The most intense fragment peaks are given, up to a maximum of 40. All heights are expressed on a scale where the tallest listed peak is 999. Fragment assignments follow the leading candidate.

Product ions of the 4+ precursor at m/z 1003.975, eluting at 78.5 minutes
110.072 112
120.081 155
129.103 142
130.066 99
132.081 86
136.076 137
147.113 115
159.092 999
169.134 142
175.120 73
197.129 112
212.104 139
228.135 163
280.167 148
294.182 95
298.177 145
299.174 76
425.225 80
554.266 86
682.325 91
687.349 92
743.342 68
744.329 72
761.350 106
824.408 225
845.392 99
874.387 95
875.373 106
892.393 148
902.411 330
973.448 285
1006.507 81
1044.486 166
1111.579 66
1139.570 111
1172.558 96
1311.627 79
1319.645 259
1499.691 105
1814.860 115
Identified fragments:
147.113: y1 +K
294.182: y2 +F
425.225: y3 +M
554.266: y4 +E
682.325: y5 +Q
845.392: y6 +Y
902.411: y7 +G
973.448: y8 +A
1044.486: y9 +A
1499.691: y13
1814.860: y16 +PFA
228.135: b2 +LN
299.174: b3 +A
761.350: b7
892.393: b8 +M
129.103: y1-H2O
743.342: b7-H2O
744.329: b7-NH3
874.387: b8-H2O
875.373: b8-NH3
169.134: internal PV-CO
197.129: internal PV
212.104: internal PN
280.167: internal PVT-H2O
298.177: internal PVT
687.349: internal PNFTNI
110.072: imm H
120.081: imm F
136.076: imm Y
159.092: imm W
Ranking:
  LNATTEMMPVTWPNFTNIHPFAPTEQAAGYQEMFK, secure, 99%
Mods: none; Formula: C182H266N44O53S3; Theoretical neutral mass: 4011.8634 Da; Share of listed intensity explained: 80%; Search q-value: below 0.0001; Neutral mass: 4011.871 Da

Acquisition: Proteins were subjected to digestion with trypsin. The method of fragmentation was HCD.